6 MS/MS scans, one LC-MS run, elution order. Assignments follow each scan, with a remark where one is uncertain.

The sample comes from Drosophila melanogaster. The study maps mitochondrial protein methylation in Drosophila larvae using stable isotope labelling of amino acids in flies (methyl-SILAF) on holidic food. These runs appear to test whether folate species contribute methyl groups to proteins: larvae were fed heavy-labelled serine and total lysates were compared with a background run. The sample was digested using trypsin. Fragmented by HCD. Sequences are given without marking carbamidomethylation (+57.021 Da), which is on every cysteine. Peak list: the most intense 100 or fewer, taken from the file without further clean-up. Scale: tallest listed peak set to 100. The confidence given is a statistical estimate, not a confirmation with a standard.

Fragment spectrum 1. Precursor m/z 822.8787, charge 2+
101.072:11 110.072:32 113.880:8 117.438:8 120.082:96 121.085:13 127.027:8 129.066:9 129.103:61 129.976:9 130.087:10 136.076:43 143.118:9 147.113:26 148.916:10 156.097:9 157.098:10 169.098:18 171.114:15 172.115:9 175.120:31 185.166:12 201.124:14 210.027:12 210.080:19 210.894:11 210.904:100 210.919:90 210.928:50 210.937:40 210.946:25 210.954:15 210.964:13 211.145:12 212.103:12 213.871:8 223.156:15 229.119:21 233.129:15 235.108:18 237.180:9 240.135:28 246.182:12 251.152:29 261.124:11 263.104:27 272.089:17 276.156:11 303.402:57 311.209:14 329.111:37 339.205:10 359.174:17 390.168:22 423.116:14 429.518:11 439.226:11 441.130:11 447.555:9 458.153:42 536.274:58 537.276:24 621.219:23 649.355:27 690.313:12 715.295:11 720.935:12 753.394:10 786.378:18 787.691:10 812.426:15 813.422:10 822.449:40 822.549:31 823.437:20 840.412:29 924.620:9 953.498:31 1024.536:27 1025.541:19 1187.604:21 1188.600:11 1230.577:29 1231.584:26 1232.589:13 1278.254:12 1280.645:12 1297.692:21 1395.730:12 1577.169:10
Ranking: {"[+27.9949]-ENGEYALSNYTEVK": 0.90}
Intensity explained: 22%
Interpreted peaks:
mz,ion
147.113,y1 +K
246.182,y2 +V
840.412,y7
953.498,y8 +L
1024.536,y9 +A
1187.604,y10 +Y
272.089,b2 +[+27.9949]-EN
329.111,b3 +G
458.153,b4 +E
621.219,b5 +Y
129.103,y1-H2O
130.087,y1-NH3
441.130,b4-NH3
136.076,imm. Y
1025.541,y9+i
1188.600,y10+i

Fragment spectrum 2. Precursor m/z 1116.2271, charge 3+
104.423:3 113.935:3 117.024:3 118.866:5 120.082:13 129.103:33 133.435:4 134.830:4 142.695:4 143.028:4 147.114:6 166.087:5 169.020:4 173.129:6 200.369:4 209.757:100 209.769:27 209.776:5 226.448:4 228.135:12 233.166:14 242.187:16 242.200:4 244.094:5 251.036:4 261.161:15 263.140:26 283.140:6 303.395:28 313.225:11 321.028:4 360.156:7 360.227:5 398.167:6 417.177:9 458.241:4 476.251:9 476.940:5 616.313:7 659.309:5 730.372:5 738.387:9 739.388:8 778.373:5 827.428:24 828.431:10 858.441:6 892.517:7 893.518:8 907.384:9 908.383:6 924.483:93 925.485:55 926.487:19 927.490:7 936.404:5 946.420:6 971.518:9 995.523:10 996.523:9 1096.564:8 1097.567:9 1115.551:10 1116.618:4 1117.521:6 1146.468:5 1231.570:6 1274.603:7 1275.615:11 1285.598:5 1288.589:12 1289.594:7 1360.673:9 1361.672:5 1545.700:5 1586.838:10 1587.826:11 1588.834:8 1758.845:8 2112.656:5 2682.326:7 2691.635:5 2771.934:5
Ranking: {"LKAPFGDELPAKGFDPGQDTYTAPPPSGENVK via the M+3 peak": 0.70, "LKAPFGDELPAKGFDPGQ[+0.9840]DTYTAPPPSGENVK via the M+2 peak": 0.20}
Organism: Drosophila melanogaster
Interpreted peaks, assuming the first:
mz,ion
147.114,y1 +K
360.227,y3 +NV
730.372,y7
827.428,y8 +P
924.483,y9 +P
995.523,y10 +A
1096.564,y11 +T
1360.673,y13 +TY
242.187,b2 +LK
313.225,b3 +A
858.441,b8
971.518,b9 +L
1586.838,b15
129.103,y1-H2O
283.140,internal PGQ
360.156,internal FDP
398.167,internal DPGQ
417.177,internal PFGD
616.313,internal PAKGFD
659.309,internal PFGDEL
120.082,imm. F
828.431,y8+i
925.485,y9+i
926.487,y9+2i
927.490,y9+3i
996.523,y10+i
1097.567,y11+i
1361.672,y13+i

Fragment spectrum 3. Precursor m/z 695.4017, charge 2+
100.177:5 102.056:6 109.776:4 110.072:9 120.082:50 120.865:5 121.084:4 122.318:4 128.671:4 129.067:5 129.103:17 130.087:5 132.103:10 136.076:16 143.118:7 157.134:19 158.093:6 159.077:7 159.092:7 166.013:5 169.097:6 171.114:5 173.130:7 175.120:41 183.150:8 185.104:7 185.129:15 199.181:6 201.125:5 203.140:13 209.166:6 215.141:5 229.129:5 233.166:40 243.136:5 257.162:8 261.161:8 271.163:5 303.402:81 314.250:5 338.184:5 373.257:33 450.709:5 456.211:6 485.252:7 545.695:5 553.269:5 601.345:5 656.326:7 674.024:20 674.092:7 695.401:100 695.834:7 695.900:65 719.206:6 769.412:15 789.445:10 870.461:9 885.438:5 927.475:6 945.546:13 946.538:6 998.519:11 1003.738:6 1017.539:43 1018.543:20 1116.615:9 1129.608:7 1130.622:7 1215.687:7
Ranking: {"[+27.9949]-RLFGVSTLDVVR": 0.85}
Intensity explained: 46%
Organism: Drosophila melanogaster
Interpreted peaks:
mz,ion
175.120,y1 +R
373.257,y3 +VV
789.445,y7
945.546,y9 +GV
185.104,b1 +[+27.9949]-R
601.345,b5
1017.539,b9
1116.615,b10 +V
1215.687,b11 +V
158.093,y1-NH3
257.162,y2-NH3
485.252,b4-NH3
695.401,prec²⁺
120.082,imm. F
121.084,imm. F+i
695.900,prec²⁺+i
1018.543,b9+i

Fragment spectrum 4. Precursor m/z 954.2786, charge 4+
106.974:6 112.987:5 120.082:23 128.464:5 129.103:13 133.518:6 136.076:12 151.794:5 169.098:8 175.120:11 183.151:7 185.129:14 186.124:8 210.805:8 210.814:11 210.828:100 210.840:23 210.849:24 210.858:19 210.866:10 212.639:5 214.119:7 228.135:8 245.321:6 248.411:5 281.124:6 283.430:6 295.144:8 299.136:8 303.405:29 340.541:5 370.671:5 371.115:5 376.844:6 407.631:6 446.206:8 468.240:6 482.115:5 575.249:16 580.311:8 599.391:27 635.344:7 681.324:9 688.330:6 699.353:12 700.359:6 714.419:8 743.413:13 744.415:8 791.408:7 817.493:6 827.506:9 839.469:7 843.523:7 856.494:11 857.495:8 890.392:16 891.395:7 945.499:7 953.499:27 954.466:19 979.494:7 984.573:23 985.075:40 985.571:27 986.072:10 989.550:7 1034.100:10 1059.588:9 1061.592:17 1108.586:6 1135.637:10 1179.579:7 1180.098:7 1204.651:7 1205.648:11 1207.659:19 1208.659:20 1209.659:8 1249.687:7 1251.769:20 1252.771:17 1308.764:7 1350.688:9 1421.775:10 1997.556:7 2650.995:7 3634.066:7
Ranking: {"LALPNSFIPTNFDISDVPADAPKHPTIILDTPILR via the M+2 peak": 0.85}
Intensity explained: 33%
Organism: Drosophila melanogaster
Interpreted peaks:
mz,ion
175.120,y1 +R
599.391,y5
714.419,y6 +D
827.506,y7 +L
1251.769,y11
984.573,y18²⁺
1034.100,y19²⁺ +V
185.129,b2 +LA
743.413,b7
856.494,b8 +I
839.469,b8-NH3
281.124,internal PNS-H2O
299.136,internal PNS
446.206,internal PNSF
575.249,internal PTNFD
580.311,internal PADAPK
688.330,internal PTNFDI
120.082,imm. F
744.415,b7+i
857.495,b8+i
985.075,y18²⁺+i
985.571,y18²⁺+2i
986.072,y18²⁺+3i
1252.771,y11+i

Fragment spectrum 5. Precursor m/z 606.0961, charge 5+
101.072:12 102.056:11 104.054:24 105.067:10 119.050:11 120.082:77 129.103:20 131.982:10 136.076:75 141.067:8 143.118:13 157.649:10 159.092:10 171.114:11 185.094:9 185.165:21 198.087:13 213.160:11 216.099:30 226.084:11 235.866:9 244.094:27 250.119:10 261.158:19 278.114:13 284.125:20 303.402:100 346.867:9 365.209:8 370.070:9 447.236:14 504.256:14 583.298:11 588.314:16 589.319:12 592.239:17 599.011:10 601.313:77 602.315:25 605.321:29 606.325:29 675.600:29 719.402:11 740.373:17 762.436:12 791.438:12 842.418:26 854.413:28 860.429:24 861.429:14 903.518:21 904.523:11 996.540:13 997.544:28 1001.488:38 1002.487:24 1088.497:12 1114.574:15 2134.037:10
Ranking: {"GVFHGLENFINEANYMSQIGTTPGWGGK via the M+2 peak": 0.85}
Intensity explained: 57%
Organism: Drosophila melanogaster
Interpreted peaks:
mz,ion
261.158,y3 +GGK
447.236,y4 +W
504.256,y5 +G
601.313,y6 +P
860.429,y9 +GTT
740.373,b7
854.413,b8 +N
1001.488,b9 +F
1114.574,b10 +I
842.418,y9-H2O
129.103,a2
143.118,internal GL-CO
171.114,internal GL
198.087,internal SQ-H2O
216.099,internal SQ
226.084,internal EN-H2O
244.094,internal EN
250.119,internal NY-CO
278.114,internal NY
101.072,imm. Q
102.056,imm. E
104.054,imm. M
120.082,imm. F
136.076,imm. Y
159.092,imm. W
602.315,y6+i
861.429,y9+i
1002.487,b9+i

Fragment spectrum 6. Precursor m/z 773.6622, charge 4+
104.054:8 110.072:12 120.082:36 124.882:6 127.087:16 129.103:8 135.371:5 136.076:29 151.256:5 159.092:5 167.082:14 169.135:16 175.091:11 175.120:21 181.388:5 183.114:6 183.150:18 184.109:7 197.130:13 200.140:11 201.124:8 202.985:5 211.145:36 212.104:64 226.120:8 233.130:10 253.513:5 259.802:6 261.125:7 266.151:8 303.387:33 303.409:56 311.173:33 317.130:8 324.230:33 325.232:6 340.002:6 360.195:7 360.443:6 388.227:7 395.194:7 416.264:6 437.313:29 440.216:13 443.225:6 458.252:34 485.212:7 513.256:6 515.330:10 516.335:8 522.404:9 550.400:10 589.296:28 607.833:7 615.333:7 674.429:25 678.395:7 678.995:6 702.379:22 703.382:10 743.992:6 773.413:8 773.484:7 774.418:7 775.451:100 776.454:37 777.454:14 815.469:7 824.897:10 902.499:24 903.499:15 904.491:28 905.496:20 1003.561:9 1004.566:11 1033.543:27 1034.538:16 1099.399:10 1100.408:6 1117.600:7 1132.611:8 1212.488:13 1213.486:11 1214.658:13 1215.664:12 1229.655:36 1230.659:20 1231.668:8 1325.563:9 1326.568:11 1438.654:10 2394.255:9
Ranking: {"IPIILPMWHEGMDDLLPNVEPYVIQR via the M+3 peak": 0.99}
Intensity explained: 41%
Interpreted peaks:
mz,ion
175.120,y1 +R
416.264,y3 +IQ
515.330,y4 +V
678.395,y5 +Y
775.451,y6 +P
388.227,y6²⁺
904.491,y7 +E
1003.561,y8 +V
1117.600,y9 +N
1214.658,y10 +P
607.833,y10²⁺
211.145,b2 +IP
324.230,b3 +I
437.313,b4 +I
550.400,b5 +L
824.897,b14²⁺
183.150,a2
522.404,a5
311.173,internal PNV
360.195,internal PYV
440.216,internal PNVE
104.054,imm. M
110.072,imm. H
136.076,imm. Y
159.092,imm. W
325.232,b3+i
516.335,y4+i
776.454,y6+i
777.454,y6+2i
905.496,y7+i
1004.566,y8+i
1215.664,y10+i